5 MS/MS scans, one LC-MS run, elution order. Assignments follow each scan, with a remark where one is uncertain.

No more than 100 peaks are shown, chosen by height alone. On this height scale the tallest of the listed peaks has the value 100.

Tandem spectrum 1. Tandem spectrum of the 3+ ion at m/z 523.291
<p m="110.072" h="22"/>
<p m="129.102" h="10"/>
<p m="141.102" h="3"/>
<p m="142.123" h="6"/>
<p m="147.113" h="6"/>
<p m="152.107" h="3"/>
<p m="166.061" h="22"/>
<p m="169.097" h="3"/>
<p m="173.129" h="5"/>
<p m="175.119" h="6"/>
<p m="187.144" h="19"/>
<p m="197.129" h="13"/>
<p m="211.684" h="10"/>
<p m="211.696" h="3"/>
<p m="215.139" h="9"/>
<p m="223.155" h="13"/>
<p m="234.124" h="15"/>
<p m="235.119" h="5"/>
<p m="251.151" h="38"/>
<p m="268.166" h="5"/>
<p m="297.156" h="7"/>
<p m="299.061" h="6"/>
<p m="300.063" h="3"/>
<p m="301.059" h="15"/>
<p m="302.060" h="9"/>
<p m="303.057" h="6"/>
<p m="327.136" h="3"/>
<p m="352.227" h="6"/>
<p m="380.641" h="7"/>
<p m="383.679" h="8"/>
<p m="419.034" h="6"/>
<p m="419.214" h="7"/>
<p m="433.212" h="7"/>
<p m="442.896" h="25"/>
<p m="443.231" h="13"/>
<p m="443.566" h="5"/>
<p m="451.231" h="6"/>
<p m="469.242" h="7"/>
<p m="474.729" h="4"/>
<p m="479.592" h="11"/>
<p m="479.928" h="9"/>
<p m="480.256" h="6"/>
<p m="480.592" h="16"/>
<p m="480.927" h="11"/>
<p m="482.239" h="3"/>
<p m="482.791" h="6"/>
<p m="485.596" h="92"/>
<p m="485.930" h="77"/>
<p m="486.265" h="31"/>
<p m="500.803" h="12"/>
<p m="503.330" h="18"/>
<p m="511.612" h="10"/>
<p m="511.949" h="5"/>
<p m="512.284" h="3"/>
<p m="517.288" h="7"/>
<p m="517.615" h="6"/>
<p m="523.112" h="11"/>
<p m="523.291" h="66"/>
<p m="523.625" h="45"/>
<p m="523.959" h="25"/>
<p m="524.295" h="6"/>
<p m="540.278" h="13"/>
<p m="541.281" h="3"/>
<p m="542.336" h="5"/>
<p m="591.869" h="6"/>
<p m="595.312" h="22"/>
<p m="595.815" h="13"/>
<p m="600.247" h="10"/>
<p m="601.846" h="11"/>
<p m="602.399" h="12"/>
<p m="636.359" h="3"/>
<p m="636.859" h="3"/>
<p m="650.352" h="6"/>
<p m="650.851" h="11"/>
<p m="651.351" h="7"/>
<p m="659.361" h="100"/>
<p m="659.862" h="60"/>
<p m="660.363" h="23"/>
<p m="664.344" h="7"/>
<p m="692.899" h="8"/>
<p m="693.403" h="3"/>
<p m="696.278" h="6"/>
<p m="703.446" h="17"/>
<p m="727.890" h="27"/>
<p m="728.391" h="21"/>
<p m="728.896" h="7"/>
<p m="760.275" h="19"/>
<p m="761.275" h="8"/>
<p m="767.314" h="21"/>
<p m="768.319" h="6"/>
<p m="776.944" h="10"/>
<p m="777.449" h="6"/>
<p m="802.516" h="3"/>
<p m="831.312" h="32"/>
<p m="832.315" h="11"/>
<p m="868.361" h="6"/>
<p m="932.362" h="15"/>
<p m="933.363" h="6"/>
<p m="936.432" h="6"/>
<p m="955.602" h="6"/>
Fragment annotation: none
Candidates: no reliable match
Precursor neutral mass: 1566.851 Da

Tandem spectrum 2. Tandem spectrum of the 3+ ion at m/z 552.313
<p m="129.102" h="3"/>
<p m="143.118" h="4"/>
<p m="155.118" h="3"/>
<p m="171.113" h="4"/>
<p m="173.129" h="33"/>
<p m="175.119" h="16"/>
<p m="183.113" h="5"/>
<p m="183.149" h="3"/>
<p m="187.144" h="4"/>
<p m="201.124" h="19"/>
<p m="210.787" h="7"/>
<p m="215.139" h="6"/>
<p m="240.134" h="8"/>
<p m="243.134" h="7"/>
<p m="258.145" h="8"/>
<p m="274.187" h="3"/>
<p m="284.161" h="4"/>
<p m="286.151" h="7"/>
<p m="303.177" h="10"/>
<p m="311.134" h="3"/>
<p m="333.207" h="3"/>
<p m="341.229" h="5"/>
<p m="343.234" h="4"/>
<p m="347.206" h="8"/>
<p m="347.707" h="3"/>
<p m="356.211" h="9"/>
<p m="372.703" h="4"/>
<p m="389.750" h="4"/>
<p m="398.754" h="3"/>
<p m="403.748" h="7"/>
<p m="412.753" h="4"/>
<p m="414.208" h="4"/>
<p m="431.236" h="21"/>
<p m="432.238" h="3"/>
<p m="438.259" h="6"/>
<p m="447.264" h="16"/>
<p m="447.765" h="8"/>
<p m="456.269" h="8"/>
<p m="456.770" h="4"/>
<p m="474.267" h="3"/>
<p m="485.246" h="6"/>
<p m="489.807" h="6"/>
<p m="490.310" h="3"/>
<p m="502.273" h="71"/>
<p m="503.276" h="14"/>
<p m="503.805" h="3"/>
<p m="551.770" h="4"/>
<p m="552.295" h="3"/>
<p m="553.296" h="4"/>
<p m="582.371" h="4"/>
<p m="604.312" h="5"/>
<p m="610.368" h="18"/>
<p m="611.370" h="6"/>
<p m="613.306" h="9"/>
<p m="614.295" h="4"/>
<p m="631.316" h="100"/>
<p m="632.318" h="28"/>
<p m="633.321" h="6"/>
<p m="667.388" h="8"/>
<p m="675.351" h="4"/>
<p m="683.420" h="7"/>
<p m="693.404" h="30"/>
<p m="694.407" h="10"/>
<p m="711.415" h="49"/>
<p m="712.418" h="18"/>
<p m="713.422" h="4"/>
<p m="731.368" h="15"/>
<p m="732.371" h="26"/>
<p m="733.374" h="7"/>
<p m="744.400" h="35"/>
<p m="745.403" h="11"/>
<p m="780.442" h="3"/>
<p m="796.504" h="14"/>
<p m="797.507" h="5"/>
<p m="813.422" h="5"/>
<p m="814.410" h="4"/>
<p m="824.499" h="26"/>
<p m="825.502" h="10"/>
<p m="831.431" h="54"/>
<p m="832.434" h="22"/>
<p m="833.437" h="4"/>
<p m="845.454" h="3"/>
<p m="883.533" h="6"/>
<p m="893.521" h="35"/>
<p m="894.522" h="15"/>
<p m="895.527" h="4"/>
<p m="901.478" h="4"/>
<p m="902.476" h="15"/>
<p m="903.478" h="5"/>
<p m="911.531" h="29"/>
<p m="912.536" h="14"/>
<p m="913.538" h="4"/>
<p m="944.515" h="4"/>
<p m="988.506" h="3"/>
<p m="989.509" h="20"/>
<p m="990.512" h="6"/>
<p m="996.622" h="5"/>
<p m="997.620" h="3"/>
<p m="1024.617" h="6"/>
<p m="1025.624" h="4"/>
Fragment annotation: none
Candidates: unidentified
Precursor neutral mass: 1653.917 Da
Seems to contain ions of: ISGLGAEAEVR (2+, m/z 551.30): 175.119: y1; 201.124: b2; 258.145: b3; 274.187: y2; 474.267: y4; 731.368: y7; 901.478: y9; 988.506: y10

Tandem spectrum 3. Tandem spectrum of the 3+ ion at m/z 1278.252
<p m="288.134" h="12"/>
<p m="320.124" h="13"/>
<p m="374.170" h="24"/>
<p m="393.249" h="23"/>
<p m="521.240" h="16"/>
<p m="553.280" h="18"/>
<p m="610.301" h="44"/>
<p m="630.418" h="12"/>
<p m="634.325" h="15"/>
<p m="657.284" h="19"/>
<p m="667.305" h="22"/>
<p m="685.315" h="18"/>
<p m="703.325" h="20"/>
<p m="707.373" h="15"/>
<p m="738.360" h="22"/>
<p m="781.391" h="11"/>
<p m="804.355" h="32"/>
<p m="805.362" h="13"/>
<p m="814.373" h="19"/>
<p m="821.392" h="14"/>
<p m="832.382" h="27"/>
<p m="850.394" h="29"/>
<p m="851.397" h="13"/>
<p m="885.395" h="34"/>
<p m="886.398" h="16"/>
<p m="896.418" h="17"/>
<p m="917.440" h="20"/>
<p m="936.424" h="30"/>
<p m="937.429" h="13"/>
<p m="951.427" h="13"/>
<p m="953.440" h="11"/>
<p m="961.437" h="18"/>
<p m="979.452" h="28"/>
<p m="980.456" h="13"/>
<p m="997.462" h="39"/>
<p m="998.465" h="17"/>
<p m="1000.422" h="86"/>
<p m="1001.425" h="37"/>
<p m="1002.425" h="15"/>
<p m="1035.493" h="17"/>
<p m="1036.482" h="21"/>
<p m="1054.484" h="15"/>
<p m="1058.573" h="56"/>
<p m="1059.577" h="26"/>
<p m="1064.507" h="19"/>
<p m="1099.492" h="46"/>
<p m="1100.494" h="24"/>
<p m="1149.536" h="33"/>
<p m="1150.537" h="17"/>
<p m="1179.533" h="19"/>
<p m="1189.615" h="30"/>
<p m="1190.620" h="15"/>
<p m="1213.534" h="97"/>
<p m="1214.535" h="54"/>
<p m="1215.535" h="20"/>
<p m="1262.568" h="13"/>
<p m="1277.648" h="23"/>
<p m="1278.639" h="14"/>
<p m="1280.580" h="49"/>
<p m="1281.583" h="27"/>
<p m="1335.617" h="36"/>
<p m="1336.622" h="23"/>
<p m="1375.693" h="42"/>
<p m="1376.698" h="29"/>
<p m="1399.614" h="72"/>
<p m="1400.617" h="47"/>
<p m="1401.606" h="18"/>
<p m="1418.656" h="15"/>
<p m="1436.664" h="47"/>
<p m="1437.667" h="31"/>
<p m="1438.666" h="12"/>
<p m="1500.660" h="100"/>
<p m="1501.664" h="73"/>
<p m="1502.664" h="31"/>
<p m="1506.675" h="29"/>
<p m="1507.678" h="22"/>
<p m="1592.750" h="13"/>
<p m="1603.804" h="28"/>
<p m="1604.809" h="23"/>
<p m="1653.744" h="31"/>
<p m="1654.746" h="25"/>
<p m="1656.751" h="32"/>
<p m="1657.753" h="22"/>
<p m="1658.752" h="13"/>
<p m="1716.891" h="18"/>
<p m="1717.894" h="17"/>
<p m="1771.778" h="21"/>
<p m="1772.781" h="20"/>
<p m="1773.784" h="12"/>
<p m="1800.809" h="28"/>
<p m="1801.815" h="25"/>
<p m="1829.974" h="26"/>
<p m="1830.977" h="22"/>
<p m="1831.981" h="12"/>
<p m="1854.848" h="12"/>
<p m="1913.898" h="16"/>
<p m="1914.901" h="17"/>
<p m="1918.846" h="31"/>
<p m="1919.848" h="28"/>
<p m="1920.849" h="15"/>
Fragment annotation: none
Candidates: unassigned
Precursor neutral mass: 3831.734 Da
Seems to contain ions of: STGLGDTAFFGPEPEFFIFDGVTWNVDM(ox)QGC(cam)FVK (3+, m/z 1277.92): 393.249: y3; 553.280: y4; 610.301: y5; 703.325: b8; 738.360: y6; 850.394: b9; 885.395: y7; 997.462: b10; 1000.422: y8; 1054.484: b11; 1099.492: y9; 1213.534: y10; 1280.580: b13; 1399.614: y11; 1500.660: y12; 1506.675: b15; 1653.744: b16; 1656.751: y14; 1771.778: y15; 1800.809: b17; 1913.898: b18; 1918.846: y16

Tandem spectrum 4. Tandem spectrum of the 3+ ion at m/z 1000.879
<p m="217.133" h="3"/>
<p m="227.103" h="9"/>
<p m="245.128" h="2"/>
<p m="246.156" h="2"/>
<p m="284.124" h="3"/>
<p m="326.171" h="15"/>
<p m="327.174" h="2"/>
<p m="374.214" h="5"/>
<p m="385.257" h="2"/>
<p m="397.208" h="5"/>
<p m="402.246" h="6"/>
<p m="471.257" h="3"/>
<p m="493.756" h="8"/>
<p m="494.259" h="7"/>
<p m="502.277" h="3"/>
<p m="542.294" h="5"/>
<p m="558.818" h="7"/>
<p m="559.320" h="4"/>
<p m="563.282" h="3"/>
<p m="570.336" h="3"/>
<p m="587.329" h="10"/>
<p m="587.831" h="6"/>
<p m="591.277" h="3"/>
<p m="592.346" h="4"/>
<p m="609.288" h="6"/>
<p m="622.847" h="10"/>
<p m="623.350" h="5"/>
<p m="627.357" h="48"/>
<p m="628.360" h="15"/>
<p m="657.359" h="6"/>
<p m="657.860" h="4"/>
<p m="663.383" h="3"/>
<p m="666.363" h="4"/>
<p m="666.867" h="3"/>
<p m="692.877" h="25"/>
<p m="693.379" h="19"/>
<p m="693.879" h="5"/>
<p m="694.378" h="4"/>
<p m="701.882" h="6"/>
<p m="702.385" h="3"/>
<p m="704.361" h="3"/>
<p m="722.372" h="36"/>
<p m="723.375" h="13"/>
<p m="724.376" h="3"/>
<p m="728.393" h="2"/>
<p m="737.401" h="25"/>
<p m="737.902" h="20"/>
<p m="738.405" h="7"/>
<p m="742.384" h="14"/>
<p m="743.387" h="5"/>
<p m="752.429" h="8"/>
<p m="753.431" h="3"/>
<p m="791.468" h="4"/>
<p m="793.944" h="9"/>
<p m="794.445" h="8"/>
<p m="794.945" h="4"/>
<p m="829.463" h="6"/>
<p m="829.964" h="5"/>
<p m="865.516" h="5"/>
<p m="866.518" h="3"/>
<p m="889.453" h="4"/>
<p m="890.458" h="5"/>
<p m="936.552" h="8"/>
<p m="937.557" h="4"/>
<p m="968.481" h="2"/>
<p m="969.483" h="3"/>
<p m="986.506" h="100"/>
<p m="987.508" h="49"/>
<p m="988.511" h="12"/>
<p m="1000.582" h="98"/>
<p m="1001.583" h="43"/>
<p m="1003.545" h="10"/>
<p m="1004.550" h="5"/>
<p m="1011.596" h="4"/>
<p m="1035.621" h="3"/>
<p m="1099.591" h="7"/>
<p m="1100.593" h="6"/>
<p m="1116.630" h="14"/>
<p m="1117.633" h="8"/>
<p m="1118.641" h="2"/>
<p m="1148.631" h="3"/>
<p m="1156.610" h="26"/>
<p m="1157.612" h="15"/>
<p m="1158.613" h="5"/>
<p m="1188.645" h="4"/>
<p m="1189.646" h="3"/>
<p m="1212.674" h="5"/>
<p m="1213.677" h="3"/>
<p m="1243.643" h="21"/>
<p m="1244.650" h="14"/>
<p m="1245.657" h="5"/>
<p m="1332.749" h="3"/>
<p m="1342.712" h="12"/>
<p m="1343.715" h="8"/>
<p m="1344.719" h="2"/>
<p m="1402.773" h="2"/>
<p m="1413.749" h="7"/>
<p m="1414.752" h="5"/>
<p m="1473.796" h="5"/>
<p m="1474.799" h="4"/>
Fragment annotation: none
Candidates: unknown
Precursor neutral mass: 2999.615 Da

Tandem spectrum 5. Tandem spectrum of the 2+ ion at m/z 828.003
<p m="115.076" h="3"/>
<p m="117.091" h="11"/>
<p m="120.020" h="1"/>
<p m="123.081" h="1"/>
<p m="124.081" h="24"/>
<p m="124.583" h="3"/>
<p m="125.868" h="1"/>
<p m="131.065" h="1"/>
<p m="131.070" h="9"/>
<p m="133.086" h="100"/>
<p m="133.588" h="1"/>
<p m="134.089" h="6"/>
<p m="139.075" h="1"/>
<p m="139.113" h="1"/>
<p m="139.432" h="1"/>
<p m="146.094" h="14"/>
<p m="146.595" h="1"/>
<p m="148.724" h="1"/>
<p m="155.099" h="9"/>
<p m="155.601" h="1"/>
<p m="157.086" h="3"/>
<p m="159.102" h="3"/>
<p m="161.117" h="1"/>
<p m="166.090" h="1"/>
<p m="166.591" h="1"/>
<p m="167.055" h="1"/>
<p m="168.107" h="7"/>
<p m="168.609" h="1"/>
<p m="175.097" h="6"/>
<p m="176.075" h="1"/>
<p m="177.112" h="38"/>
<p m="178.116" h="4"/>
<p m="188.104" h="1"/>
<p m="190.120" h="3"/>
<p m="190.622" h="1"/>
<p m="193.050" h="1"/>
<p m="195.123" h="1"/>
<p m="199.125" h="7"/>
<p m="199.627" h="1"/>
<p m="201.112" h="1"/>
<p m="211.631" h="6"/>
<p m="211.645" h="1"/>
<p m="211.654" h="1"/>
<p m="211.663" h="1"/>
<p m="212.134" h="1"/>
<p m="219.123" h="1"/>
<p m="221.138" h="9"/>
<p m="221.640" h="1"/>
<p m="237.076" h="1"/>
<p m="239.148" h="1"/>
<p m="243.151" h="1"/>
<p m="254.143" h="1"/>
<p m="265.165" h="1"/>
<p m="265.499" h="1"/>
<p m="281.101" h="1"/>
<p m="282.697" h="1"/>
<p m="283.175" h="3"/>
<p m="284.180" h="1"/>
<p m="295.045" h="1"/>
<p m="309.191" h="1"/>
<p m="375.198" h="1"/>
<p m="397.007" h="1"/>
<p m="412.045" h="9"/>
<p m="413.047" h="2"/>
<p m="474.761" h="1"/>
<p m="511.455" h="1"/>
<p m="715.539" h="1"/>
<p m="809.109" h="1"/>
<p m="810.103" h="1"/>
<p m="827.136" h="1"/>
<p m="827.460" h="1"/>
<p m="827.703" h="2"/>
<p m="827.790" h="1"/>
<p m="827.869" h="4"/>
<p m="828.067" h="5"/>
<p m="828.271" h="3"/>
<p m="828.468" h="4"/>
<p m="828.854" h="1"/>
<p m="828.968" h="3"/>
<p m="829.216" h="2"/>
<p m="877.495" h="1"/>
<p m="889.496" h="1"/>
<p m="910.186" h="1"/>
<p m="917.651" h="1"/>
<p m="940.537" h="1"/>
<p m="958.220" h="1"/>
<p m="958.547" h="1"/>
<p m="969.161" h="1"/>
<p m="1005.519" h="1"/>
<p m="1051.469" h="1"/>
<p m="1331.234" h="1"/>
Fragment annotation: none
Candidates: none found
Precursor neutral mass: 1653.991 Da

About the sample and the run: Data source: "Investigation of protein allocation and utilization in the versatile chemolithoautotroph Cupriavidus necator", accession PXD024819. Material from Cupriavidus necator H16 was analysed. Conditions of this sample: strain: H16 (DSM 428); genome: GCA_000009285.2; material: whole cells; setting: chemostat steady state; medium: minimal medium, ammonium limitation (fructose carbon source); dilution rate: 0.20 per hour. Digestion protease: trypsin. Data were collected with HCD fragmentation on Q Exactive HF.